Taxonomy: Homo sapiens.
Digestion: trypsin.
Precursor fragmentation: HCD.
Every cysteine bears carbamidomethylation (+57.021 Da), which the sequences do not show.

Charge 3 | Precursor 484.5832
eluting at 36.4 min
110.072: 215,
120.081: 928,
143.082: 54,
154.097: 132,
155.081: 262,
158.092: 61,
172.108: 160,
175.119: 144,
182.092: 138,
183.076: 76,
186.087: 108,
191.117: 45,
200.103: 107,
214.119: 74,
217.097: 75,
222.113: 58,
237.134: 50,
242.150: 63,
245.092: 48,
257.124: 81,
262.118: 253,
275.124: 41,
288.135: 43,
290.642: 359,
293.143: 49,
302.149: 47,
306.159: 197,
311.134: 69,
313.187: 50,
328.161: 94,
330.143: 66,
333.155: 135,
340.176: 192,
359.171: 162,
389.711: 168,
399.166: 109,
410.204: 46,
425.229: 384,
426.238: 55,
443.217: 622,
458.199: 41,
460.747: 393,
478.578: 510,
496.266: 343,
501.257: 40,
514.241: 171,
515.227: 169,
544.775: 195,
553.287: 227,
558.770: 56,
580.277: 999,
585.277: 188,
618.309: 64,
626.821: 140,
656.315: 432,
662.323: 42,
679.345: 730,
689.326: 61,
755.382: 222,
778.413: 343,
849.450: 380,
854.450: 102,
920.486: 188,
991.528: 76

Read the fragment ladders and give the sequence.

The precursor is at m/z 484.5832, its charge is 3+, and its neutral mass is 1450.728 Da.

With water plus a proton (19.018) as the starting point, the y ladder from the C-terminus reads:
y1 175.119: +156.101 = R
y2 306.159: +131.040 = M
y3 443.217: +137.058 = H
y4 580.277: +137.060 = H
y5 679.345: +99.068 = V
y6 778.413: +99.068 = V
y7 849.450: +71.037 = A
y8 920.486: +71.036 = A
y9 991.528: +71.042 = A
How far from the last y ion to MH+? 460.21 = residues not identified by this step

These singly charged ions give only part of the sequence: {460.21}AAAVVHHMR.

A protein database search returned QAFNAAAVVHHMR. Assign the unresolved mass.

460.21: QAFN, 460.207 by calculation
Calculated mass 1450.725 Da; observed 1450.728 Da.

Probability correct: 99%
Ions assigned: 110.072 is immonium H; 120.081 is immonium F; 143.082 is AA internal; 158.092 is y1-NH3; 172.108 is a2; 175.119 is y1; 182.092 is b2-H2O; 183.076 is b2-NH3; 186.087 is NA internal; 200.103 is b2; 214.119 is AAA internal; 222.113 is y3++; 237.134 is VH internal; 242.150 is AAV internal; 257.124 is NAA internal; 262.118 is FN internal; 275.124 is HH internal; 290.642 is y4++; 306.159 is y2; 313.187 is AAAV internal; 328.161 is NAAA internal; 330.143 is b3-NH3; 333.155 is AFN internal; 340.176 is y5++; 389.711 is y6++; 425.229 is y7++; 443.217 is y3; 460.747 is y8++; 478.578 is p-H2O+++; 496.266 is y9++; 514.241 is b5-H2O; 515.227 is b5-NH3; 544.775 is y10-NH3++; 553.287 is y10++; 580.277 is y4; 585.277 is b6-H2O; 618.309 is y11-NH3++; 626.821 is y11++; 656.315 is b7-H2O; 662.323 is y5-NH3; 679.345 is y5; 755.382 is b8-H2O; 778.413 is y6; 849.450 is y7; 854.450 is b9-H2O; 920.486 is y8; 991.528 is y9